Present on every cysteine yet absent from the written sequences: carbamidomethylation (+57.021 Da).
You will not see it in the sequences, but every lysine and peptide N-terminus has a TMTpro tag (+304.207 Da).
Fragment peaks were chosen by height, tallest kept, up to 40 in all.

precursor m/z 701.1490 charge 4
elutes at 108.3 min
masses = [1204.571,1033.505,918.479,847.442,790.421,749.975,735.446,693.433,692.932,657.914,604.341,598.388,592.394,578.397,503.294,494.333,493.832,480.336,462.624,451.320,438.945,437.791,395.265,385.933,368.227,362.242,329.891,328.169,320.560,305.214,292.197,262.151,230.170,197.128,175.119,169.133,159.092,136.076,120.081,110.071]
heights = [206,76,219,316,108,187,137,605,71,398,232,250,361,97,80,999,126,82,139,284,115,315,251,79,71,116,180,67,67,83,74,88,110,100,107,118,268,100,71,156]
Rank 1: HKIPVMALVGNDAGWTQISR (99%)
Error: +0.1 ppm
Measured neutral mass: 2800.567 Da
Residues the ladder does not order: H1-K2, G10-N11, Q17-I18
Matched peaks: [(175.119, "y1"), (262.151, "y2"), (503.294, "y4"), (604.341, "y5"), (790.421, "y6"), (847.442, "y7"), (918.479, "y8"), (1033.505, "y9"), (1204.571, "y11"), (437.791, "b2++"), (292.197, "b2+++"), (494.333, "b3++"), (329.891, "b3+++"), (362.242, "b4+++"), (592.394, "b5++"), (395.265, "b5+++"), (657.914, "b6++"), (438.945, "b6+++"), (693.433, "b7++"), (462.624, "b7+++"), (749.975, "b8++"), (169.133, "internal PV-CO"), (197.128, "internal PV"), (328.169, "internal PVM"), (110.071, "immonium H"), (159.092, "immonium W"), (305.214, "intact tag")]

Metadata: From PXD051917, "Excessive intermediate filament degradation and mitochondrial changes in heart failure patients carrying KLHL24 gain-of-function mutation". In terms of species, the sample is from Homo sapiens. Digestion protease: trypsin. MS/MS on Orbitrap Exploris 480, fragmentation by HCD.